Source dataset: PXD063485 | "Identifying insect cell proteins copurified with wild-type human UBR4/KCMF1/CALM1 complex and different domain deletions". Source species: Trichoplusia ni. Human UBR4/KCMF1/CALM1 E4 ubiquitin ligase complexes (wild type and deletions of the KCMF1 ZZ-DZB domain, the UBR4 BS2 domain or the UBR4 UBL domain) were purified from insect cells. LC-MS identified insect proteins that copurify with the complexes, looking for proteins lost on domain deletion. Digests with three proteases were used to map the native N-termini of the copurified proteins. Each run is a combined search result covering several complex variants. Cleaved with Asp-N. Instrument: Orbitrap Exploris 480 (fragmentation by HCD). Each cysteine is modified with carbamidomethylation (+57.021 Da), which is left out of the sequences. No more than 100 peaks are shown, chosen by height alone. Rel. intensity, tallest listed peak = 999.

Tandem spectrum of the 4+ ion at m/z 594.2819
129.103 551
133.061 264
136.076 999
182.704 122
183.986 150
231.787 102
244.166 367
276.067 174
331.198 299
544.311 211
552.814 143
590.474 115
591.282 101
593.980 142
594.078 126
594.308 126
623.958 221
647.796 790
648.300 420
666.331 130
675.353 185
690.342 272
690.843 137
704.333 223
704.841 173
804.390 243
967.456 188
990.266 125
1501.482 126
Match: DCYEKLTRNNIYEMNVSPK
Probability correct: 0.90
Other contenders: none
Elemental formula: C101H160N28O34S2 | Precursor mass error: -4.6 ppm | Cleavages seen: 8 of 18 | Protein: Transcriptional regulator Kaiso-like isoform X2 (LOC113496751, A0A7E5VU58) | Residues: 400-418 | Species: Trichoplusia ni | Measured neutral mass: 2373.098 Da | Order not fixed by the main ion series: D1-C2, Y3-N10, N15-V16, P18-K19
Interpreted peaks: 129.103: y1-H2O | 136.076: imm. Y | 244.166: y2 | 276.067: b2 | 331.198: y3 | 544.311: y5 | 647.796: b10(2+) | 648.300: b10(2+) iso1 | 675.353: y6 | 704.333: b11(2+) | 704.841: b11(2+) iso1 | 804.390: y7 | 967.456: y8